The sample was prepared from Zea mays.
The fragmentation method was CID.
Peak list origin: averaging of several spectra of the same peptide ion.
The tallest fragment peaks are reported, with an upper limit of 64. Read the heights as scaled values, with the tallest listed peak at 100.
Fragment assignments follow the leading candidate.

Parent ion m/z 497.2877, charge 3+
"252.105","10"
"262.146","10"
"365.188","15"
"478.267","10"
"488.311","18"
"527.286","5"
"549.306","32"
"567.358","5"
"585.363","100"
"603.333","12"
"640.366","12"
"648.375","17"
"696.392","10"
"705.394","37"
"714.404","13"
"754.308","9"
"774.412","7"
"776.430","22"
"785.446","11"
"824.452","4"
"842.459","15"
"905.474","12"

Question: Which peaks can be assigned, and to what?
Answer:
  262.146 y2 +SR
  488.311 y4 +LL
  585.363 y5 +P
  714.404 y6 +E
  785.446 y7 +A
  842.459 y8 +G
  252.105 b2 +NH
  365.188 b3 +I
  478.267 b4 +L
  549.306 b5 +A
  648.375 b6 +V
  705.394 b7 +G
  776.430 b8 +A
  905.474 b9 +E
  567.358 y5-H2O
  696.392 y6-H2O
  824.452 y8-H2O

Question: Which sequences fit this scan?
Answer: NHILAVGAEPLLSR (prob. 99%)

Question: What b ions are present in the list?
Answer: b2, b3, b4, b5, b6, b7, b8 and b9.

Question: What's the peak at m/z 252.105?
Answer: The ion at m/z 252.105 is b2, corresponding to the first 2 residues (NH), charge 1+.